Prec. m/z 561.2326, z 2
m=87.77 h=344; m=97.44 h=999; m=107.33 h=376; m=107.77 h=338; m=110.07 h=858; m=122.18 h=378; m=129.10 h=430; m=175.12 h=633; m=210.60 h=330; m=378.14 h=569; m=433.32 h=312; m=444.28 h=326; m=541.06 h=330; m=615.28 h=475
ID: (-17.03)-QEHEDSTHR (confidence 0.90)
Mods: cyclisation to pyroglutamate on the N-terminus
Calculated mass: 1120.4534 Da
Mass error: -2.4 ppm
Share of listed intensity explained: 38%
Cleavages seen: 3 of 8
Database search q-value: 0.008
Protein: Serine/threonine-protein kinase MRCK beta (Cdc42bpb, Q7TT50)
Measured neutral mass: 1120.451 Da
Peak assignments: 110.07 = imm H | 175.12 = y1+ | 378.14 = b3+ | 615.28 = y5+

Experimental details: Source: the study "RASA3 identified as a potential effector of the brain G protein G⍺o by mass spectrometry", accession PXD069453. Species of origin: Mus musculus. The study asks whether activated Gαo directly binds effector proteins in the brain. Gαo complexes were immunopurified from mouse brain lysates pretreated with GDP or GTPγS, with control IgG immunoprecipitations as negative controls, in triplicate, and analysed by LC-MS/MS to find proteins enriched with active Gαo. Conditions of this sample: material: whole brain lysate immunoprecipitate; treatment: control IgG IP; extract: gel plug in-gel tryptic digest. Peptides were produced with trypsin as the protease. Fragmentation was carried out by HCD, with Q Exactive Plus as the instrument.